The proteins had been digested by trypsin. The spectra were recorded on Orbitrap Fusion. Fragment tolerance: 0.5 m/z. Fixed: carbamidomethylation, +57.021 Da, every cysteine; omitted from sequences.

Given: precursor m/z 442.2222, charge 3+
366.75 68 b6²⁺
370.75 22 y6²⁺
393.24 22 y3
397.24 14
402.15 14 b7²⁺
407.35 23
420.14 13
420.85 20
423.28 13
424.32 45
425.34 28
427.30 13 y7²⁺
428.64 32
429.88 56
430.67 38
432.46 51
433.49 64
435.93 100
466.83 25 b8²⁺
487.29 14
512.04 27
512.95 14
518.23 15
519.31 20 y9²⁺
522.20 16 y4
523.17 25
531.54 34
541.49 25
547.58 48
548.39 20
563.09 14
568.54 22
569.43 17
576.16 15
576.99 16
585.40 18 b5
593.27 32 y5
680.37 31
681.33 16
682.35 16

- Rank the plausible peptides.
  RMALLM[Oxidation]AEMSR (98%)

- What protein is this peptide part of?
  Vinculin (VCL, A0A9L0RX02), residues 1211 to 1221.

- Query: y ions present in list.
  y3, y4, y5, y6, y7 and y9.